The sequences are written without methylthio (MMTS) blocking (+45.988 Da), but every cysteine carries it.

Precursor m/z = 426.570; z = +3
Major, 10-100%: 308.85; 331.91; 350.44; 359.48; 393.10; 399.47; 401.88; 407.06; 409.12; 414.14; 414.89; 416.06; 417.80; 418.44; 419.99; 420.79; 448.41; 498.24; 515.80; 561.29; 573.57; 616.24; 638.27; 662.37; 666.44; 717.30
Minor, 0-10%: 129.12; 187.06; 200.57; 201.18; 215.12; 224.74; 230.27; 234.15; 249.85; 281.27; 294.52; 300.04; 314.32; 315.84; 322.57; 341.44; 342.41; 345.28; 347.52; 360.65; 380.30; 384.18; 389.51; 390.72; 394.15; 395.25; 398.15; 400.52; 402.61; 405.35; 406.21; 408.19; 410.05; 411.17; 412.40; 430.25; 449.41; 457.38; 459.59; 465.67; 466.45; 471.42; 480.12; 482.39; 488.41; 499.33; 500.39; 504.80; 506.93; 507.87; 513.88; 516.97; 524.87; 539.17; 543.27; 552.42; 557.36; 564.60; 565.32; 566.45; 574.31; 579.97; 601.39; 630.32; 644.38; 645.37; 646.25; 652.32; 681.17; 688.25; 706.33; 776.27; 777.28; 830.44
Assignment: TKAEGETITLSK, probability 99%
Matched intensity: 24%; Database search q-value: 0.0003; From protein: Methionine adenosyltransferase 2 subunit beta (BEMITA_LOCUS12616, A0A9P0AGW5); Location: 202-213; Protein's organism: Bemisia tabaci; Measured neutral mass: 1276.688 Da; Order taken from the database: K2-E6, T9-L10, S11-K12
Peak labels: 234.15 y2+ | 281.27 y5++ | 308.85 b6++ | 331.91 y6++ | 359.48 b7++ | 393.10 y11+++ | 448.41 y4+ | 449.41 y4+ isotope | 515.80 y10-H2O++ | 543.27 y5-H2O+ | 561.29 y5+ | 616.24 b6+ | 662.37 y6+ | 717.30 b7+

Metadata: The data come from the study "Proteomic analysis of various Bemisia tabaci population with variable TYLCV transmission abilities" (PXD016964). Source species: Bemisia tabaci. The sample: material: whole adult insects; medium: cotton seedlings. Cleavage enzyme: trypsin. MS used: LTQ Orbitrap Velos. Low-resolution MS/MS; allow 0.5 m/z on fragment masses.